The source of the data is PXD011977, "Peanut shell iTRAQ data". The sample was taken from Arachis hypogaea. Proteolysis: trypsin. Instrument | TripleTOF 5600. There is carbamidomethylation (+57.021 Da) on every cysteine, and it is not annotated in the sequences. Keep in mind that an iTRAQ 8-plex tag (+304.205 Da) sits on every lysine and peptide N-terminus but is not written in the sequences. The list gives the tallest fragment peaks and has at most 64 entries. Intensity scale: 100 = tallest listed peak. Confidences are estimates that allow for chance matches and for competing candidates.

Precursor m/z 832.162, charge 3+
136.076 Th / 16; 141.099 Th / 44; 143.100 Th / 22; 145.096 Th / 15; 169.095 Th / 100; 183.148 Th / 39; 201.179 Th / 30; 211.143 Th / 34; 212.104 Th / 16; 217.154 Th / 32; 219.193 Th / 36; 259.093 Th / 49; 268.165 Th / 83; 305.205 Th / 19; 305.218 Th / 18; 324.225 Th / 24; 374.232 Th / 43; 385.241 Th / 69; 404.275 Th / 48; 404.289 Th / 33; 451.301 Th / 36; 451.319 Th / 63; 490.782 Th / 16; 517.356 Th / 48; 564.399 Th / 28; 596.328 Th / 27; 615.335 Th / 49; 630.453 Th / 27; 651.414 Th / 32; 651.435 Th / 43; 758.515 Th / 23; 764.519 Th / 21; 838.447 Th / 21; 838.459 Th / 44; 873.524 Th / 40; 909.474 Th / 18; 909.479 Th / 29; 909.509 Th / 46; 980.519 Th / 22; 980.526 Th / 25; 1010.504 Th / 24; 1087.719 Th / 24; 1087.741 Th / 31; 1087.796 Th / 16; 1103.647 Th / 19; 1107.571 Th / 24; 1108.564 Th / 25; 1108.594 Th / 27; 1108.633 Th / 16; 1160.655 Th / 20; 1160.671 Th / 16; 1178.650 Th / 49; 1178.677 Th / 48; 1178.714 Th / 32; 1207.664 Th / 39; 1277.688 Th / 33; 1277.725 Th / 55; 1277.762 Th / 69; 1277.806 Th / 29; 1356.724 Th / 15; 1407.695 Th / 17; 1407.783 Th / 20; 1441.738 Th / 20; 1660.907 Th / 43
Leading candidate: SFGLEAAQVAEPILLSIK, probability 99%
Modifications: only the fixed ones; Formula: C101[13C]14H192N26[15N]2O32; Calculated mass: 2493.4668 Da; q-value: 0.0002; Observed mass: 2493.464 Da; Order not fixed by the main ion series: S1-E5, A7-Q8, A10-E11, P12-L14
Ion assignments:
m/z 451.32: y1
m/z 564.40: y2
m/z 651.44: y3
m/z 764.52: y4
m/z 838.46: b5
m/z 909.51: b6
m/z 1087.74: y7
m/z 1108.59: b8
m/z 1207.66: b9